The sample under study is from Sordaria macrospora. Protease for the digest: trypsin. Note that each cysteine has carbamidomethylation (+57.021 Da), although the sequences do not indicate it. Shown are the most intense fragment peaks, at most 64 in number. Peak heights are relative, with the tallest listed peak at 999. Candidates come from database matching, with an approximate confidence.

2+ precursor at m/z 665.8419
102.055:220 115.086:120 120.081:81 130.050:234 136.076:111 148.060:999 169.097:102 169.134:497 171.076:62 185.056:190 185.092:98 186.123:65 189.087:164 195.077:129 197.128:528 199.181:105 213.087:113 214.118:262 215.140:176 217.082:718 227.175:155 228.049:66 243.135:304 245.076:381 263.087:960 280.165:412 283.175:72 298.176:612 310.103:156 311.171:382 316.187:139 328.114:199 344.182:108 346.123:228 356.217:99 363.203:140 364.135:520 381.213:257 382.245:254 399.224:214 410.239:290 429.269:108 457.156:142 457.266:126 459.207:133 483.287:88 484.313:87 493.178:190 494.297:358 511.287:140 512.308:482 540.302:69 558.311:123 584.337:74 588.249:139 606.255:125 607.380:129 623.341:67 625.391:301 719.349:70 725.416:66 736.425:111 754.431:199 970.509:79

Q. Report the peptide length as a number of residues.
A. It has 13 residues.

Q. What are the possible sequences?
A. {"GGVPVTTLLETDE": "near certain"}

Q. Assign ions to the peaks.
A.
* 102.06 = imm E
* 130.05 = y1-H2O
* 148.06 = y1
* 186.12 = a3
* 214.12 = b3
* 245.08 = y2-H2O
* 263.09 = y2
* 280.17 = internal PVT-H2O
* 283.18 = a4
* 298.18 = internal PVT
* 311.17 = b4
* 316.19 = internal TTL
* 344.18 = internal LET
* 346.12 = y3-H2O
* 356.22 = internal LLE
* 364.14 = y3
* 382.25 = a5
* 399.22 = internal PVTT
* 410.24 = b5
* 429.27 = internal TTLL
* 457.27 = internal TLLE
* 459.21 = internal LETD
* 493.18 = y4
* 511.29 = b6
* 512.31 = internal PVTTL
* 588.25 = y5-H2O
* 606.26 = y5
* 625.39 = internal PVTTLL
* 719.35 = y6
* 725.42 = b8

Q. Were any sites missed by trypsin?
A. It has none.

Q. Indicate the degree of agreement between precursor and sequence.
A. m/z calculated: 665.8405. Resulting error: +2.2 ppm.

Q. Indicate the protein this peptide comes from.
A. adenine phosphoribosyltransferase (SMACR_04987, A0A8S8ZF45), residues 214 to 226.